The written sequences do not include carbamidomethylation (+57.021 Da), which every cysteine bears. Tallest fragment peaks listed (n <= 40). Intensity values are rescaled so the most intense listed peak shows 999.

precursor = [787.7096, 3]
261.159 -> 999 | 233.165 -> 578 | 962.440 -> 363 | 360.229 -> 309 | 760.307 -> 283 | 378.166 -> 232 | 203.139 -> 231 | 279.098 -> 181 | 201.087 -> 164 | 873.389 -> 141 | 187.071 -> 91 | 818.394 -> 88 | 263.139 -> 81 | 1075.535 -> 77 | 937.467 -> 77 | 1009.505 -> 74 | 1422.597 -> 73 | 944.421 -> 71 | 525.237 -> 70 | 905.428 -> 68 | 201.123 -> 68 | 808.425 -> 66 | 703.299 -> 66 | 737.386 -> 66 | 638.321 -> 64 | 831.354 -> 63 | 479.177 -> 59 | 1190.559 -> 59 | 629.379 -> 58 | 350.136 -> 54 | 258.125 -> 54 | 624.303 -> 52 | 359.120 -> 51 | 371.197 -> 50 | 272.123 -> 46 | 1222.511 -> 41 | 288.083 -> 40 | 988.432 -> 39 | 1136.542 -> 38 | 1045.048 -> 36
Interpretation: IFVYDVAEAYDIGSKEAGDDAL
Reliability: high
Modifications: none
Elemental formula: C106H157N23O38
Precursor error: +0.4 ppm
Explained intensity: 79%
Bond coverage: 12 of 21
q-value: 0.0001
From protein: Nitrogen regulatory protein P-II (NVIE_014570, A0A060HJJ5)
Position in protein: 93-114
Organism: Nitrososphaera viennensis
Annotated peaks: int. DA (187.071) | int. AE (201.087) | y2 (203.139) | a2 (233.165) | b2 (261.159) | int. VY (263.139) | int. AEA (272.123) | int. YD (279.098) | int. GDD (288.083) | int. AYD (350.136) | int. AGDD (359.120) | b3 (360.229) | int. VYD (378.166) | int. EAYD (479.177) | int. FVYD (525.237) | b5 (638.321) | b6 (737.386) | b7 (808.425) | y8 (818.394) | y9 (905.428) | b8 (937.467) | y10-H2O (944.421) | y10 (962.440) | y11 (1075.535) | y12 (1190.559)

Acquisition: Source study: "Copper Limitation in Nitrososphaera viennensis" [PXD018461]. Sample origin: Nitrososphaera viennensis EN76. Experimental condition: strain: EN76; material: cells; treatment: copper limitation (TETA chelator); time: 13 days; extract: TRIzol protein extract. The proteins were cleaved with trypsin. Acquisition was done on Q Exactive Plus. Note that fragments of known charge are reported as if singly charged.